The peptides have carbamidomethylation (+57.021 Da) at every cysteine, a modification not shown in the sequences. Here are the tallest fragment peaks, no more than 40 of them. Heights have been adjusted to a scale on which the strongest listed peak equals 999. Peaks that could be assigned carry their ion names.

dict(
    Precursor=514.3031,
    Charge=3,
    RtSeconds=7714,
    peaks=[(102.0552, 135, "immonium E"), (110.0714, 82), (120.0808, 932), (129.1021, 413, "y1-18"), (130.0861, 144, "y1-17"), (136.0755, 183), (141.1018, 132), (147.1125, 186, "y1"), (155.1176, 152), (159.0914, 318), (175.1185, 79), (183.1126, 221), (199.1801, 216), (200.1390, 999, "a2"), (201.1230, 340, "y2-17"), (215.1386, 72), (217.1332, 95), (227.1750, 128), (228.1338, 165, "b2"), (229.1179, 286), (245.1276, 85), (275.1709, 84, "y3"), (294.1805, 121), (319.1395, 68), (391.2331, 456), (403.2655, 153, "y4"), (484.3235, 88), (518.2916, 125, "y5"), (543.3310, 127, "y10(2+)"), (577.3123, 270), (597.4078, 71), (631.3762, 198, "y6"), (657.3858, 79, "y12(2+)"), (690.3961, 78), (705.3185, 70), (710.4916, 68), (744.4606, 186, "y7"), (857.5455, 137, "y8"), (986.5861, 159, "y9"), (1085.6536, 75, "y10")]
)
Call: NIEVVELLLDKGAK 0.99
PTMs: none | Chemical formula: C69H121N17O22 | Precursor mass error: +0.2 ppm | Share of listed intensity explained: 46% | Observed mass: 1539.887 Da | Order not fixed by the main ion series: N1-I2, E3-V4, G12-A13

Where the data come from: Sample species: Homo sapiens. Conditions of this sample: method: strong cation exchange fractionation; extract: strong cation exchange peptide fraction; fraction: SCX fraction X. Proteolysis: trypsin. MS/MS fragmentation: HCD.